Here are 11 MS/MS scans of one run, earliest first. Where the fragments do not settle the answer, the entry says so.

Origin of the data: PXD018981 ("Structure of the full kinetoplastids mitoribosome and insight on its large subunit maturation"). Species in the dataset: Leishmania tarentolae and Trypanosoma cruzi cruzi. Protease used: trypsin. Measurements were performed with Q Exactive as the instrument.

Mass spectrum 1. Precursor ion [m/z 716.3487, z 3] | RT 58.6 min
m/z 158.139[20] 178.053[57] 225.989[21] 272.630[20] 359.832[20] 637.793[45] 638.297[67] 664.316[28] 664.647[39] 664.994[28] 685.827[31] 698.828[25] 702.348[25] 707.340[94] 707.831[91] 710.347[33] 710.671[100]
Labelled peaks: none made
Peptide call: unassigned

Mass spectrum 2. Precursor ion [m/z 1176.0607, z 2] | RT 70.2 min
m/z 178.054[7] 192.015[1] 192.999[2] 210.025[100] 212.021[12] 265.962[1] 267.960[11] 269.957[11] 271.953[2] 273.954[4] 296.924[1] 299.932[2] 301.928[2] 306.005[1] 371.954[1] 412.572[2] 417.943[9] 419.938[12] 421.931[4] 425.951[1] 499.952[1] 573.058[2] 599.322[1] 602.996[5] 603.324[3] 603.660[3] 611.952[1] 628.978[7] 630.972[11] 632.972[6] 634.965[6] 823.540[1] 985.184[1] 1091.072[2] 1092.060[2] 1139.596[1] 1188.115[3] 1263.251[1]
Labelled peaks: none made
Peptide call: none found

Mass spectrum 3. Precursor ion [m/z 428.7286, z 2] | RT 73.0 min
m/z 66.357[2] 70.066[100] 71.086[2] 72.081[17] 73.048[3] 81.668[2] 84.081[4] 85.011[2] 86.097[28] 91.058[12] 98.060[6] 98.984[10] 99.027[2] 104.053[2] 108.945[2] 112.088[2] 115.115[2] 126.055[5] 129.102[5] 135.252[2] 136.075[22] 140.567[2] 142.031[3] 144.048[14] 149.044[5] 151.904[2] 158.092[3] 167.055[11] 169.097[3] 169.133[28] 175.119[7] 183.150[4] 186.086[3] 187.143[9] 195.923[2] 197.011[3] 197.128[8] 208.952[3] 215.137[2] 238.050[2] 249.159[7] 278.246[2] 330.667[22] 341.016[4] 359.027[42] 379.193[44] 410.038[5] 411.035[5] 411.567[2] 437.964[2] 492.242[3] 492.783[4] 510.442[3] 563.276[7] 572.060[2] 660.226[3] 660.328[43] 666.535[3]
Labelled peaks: Imm-P 70.066; y(6)^2 379.193; y(5) 660.328; a(2) 169.133; y(5)^2 330.667; Imm-V 72.081; b(2) 197.128; y(4) 563.276; y(1) 175.119; y(3) 492.242; y(1)-17 158.092; int(PA) 169.097; Imm-R-17 112.088; Imm-M 104.053
Peptide call: VPPAMWR - 75%

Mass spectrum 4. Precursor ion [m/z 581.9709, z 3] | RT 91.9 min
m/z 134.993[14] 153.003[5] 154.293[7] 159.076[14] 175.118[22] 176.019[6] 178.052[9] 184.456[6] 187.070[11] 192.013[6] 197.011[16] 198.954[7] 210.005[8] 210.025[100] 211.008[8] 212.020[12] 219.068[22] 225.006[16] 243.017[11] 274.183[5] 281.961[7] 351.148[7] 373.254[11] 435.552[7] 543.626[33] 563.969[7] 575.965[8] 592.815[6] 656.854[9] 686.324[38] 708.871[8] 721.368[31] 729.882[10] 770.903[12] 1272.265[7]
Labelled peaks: b(12)^2 686.324; y(14)^3 543.626; y(12)-17^2 721.368; y(1) 175.118; a(2) 159.076; y(13)-17^2 770.903; y(3) 373.254; b(2) 187.070; y(12)^2 729.882; y(11)-17^2 656.854; precursor-18^3 575.965; y(2) 274.183
Peptide call: DAVEEETRRVADVVR - 90%

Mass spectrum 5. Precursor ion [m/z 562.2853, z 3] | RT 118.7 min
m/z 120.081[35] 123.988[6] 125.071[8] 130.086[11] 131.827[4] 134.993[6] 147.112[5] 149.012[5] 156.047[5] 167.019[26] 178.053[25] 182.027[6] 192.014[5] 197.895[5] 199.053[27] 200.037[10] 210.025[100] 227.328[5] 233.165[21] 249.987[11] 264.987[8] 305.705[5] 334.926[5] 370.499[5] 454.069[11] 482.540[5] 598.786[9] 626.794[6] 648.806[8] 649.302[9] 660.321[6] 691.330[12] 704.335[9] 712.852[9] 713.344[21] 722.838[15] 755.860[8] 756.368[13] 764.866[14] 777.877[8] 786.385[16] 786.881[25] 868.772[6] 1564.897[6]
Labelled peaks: none made
Peptide call: not identified

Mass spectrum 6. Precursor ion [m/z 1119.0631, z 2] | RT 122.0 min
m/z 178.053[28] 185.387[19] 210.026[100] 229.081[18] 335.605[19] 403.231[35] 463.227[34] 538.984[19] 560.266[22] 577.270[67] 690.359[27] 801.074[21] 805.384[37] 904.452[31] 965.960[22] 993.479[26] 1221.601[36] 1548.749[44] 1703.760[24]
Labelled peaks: none made
Peptide call: no confident match

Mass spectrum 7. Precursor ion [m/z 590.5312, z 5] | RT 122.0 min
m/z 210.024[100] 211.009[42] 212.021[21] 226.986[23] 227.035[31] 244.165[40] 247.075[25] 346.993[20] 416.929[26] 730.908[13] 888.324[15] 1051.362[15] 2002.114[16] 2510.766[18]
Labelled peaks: none made
Peptide call: unknown

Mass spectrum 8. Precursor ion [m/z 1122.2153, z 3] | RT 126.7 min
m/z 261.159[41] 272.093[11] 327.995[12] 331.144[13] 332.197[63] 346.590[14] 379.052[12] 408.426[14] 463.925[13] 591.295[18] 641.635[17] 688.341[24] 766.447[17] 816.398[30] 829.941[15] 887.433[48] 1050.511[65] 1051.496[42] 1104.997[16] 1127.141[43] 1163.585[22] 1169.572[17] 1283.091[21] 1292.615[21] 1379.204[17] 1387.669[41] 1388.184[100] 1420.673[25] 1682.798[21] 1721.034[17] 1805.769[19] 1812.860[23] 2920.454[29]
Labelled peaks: y(8) 1050.511; b(3) 332.197; y(7) 887.433; y(23)^2 1387.669; b(2) 261.159; y(6) 816.398; y(11) 1420.673; b(6) 688.341; y(9) 1163.585; y(10) 1292.615; y(13) 1682.798; b(5) 591.295; int(AMQ) 331.144
Peptide call: FLAMQPIHTEVSAKEDFQEIYAQQQEQR - 90%

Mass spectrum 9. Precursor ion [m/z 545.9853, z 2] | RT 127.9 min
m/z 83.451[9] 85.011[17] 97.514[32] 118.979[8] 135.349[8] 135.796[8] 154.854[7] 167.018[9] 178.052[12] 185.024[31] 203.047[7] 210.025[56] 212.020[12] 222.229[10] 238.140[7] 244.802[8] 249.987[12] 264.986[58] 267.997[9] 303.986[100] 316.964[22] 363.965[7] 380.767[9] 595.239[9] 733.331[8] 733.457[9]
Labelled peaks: none made
Peptide call: unassigned

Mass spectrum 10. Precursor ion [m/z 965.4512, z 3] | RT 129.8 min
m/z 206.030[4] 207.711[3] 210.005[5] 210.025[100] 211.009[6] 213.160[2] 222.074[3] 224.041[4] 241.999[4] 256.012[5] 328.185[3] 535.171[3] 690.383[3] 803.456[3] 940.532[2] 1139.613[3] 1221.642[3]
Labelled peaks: none made
Peptide call: unknown

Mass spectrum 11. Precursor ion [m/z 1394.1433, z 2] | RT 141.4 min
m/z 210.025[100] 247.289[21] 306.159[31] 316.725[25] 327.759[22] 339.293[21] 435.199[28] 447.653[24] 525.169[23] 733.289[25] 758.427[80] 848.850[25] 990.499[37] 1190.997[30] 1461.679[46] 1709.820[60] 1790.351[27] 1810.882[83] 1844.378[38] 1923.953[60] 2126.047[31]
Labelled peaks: y(15) 1810.882; y(6) 758.427; y(16) 1923.953; y(14) 1709.820; y(12) 1461.679; y(8) 990.499; y(18) 2126.047; y(2) 306.159; y(3) 435.199; b(7) 733.289
Peptide call: ASQNTC[+57.0215]AMLTTFNEIDMTPLIEMR - 90%